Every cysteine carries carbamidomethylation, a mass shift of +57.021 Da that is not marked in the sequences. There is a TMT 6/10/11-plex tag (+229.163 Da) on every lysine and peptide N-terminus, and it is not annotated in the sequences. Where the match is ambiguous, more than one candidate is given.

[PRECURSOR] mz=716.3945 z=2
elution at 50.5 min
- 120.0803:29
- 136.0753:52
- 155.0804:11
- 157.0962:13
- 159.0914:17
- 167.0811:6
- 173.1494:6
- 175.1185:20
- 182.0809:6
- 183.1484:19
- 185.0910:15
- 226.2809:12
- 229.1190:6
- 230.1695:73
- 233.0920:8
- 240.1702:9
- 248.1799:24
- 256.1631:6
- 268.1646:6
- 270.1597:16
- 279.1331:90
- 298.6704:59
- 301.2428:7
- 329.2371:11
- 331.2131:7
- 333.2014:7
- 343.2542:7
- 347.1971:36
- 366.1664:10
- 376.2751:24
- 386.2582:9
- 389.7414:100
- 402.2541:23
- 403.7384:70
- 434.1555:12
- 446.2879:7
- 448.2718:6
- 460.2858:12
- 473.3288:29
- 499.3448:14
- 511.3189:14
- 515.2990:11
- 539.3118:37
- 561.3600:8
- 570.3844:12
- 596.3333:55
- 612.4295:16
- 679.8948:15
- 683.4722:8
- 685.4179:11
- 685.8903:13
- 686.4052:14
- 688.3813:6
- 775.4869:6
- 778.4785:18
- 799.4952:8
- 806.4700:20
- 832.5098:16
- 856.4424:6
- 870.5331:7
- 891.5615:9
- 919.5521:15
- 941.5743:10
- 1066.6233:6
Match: TAHGPILFSPY
Match confidence: almost certain
Mods: only the fixed ones
Formula: C66[13C]4H103N14[15N]O17
Calculated mass: 1430.7761 Da
Error: -1.1 ppm
Intensity explained: 47%
Bonds covered: 10 of 10
Residues the ladder does not order: none
Fragment ions: y1 = 182.0809; y2 = 279.1331; y3 = 366.1664; b1 = 331.2131; b2 = 402.2541; b3 = 539.3118; b4 = 596.3333; b5++ = 347.1971; b6 = 806.4700; b6++ = 403.7384; b7 = 919.5521; b8 = 1066.6233; a3 = 511.3189; a6 = 778.4785; a7 = 891.5615; int(GPI) = 268.1646; immonium F = 120.0803; immonium Y = 136.0753; whole tag = 230.1695

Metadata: Organism(s): Homo sapiens. Conditions of this sample: strain: SaOS-2; material: osteosarcoma cells; tmt mix: MST4 overexpression and empty vector control, three replicates each. The digesting enzyme was trypsin. Instrument: Orbitrap Fusion, HCD.